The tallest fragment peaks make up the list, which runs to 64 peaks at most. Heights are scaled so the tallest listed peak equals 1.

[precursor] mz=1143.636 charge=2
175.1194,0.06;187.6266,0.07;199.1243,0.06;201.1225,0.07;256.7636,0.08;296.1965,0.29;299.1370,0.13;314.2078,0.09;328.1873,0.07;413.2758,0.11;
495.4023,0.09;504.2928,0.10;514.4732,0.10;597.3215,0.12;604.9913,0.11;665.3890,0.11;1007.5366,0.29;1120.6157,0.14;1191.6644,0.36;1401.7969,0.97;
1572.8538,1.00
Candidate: VTLVDSVGNPIAILNDIEIYK
Probability correct: 90%
Runners-up: n/a
Modifications: none; Elemental formula: C104H172N24O33; Backbone bonds with an ion: 9 of 20; Order not shown by the fragments: V1-T2, D5-V7, G8-N9, P10-I11, L14-D16, I17-K21
Marked peaks: 201.1225: b2; 296.1965: b3-H2O; 314.2078: b3; 328.1873: int(LVD); 413.2758: b4; 597.3215: b6-H2O; 665.3890: y5; 1007.5366: y8; 1120.6157: y9; 1191.6644: y10; 1401.7969: y12; 1572.8538: y14

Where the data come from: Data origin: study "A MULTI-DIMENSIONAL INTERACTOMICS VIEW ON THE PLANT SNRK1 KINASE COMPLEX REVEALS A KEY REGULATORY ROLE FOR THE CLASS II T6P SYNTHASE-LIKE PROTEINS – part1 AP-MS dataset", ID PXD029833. The sample was sourced from Arabidopsis thaliana. The study maps the protein interaction landscape of the plant SnRK1 kinase complex in Arabidopsis. This part holds affinity purification–mass spectrometry runs of GSrhino-tagged SnRK1 subunits and interactors, expressed in cell cultures or seedlings, with some experiments using DSP cross-linking or digitonin. The protease used was trypsin.